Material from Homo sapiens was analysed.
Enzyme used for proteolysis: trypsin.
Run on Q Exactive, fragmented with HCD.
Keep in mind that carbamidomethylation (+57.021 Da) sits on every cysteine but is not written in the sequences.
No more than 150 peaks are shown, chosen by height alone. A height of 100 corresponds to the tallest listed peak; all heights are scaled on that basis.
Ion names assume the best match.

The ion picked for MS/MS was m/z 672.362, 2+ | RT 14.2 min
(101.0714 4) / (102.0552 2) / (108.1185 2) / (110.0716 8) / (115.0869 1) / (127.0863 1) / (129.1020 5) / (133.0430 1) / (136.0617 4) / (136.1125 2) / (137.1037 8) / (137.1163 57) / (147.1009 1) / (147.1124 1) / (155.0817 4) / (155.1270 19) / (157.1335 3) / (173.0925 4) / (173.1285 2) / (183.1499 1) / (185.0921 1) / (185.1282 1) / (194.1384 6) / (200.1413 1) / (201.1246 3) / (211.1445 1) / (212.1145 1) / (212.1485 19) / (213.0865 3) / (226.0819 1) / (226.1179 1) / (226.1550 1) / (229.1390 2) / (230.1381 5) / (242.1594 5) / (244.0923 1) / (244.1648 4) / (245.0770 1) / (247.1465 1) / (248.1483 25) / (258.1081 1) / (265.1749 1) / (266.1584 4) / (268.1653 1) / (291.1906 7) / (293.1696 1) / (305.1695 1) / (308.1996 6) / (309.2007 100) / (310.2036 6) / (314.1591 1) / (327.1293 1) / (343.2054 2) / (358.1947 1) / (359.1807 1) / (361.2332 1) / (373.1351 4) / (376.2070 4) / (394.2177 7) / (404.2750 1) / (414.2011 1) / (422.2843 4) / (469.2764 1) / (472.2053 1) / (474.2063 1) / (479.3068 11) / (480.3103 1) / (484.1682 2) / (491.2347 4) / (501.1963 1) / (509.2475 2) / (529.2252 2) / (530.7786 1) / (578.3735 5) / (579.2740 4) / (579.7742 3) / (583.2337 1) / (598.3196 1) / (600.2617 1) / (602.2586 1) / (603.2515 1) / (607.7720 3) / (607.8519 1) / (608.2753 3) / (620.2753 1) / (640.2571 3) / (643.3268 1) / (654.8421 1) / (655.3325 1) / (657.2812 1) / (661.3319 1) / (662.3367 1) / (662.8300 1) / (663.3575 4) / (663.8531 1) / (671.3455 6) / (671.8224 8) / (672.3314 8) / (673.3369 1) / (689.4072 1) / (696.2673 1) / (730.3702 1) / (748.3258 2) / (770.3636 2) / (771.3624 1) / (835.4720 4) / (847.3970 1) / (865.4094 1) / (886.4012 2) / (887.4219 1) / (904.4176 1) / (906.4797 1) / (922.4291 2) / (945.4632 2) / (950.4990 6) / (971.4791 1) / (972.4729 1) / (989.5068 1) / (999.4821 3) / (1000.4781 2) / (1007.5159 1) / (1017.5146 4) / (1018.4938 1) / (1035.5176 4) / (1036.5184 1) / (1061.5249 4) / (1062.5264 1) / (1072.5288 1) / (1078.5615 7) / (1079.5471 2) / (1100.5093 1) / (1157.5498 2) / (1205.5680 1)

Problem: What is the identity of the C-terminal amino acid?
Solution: That is lysine (K).

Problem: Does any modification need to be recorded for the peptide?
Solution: Yes, it bears a heavy SILAC label on K2 and a heavy SILAC label on K12.

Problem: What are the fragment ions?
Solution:
ion	m/z
Q immonium	101.0714
a1	102.0552
internal PG-CO	127.0863
y1-H2O	137.1163
internal PG	155.0817
y1	155.1270
internal LP-CO	183.1499
y2-H2O	194.1384
internal LP	211.1445
y2	212.1485
internal QD	244.0923
internal DE	245.0770
b2-H2O	248.1483
internal EQ	258.1081
internal K[Label:13C(6)15N(2)]Q	265.1749
b2	266.1584
internal GLP	268.1653
y3-H2O	291.1906
y3	309.2007
y3 M+1	310.2036
internal QDE	373.1351
b3-H2O	376.2070
b3	394.2177
y4-H2O	404.2750
y4	422.2843
internal DEQV	472.2053
y5	479.3068
y5 M+1	480.3103
b4-H2O	491.2347
internal QDEQ	501.1963
b4	509.2475
y10-H2O++	530.7786
y6	578.3735
b5-H2O	620.2753
prec-H2O++	663.3575
prec-H2O++ M+1	663.8531
y7-NH3	689.4072
b6-H2O	748.3258
y8	835.4720
b7-H2O	847.3970
b7	865.4094
b8-H2O	904.4176
b8	922.4291
y9	950.4990
a9	1007.5159
b9-H2O	1017.5146
b9-NH3	1018.4938
b9	1035.5176
b9 M+1	1036.5184
y10-NH3	1061.5249
y10-NH3 M+1	1062.5264
y10	1078.5615

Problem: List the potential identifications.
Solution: EK[Label:13C(6)15N(2)]QDEQVGLPGK[Label:13C(6)15N(2)] - 0.99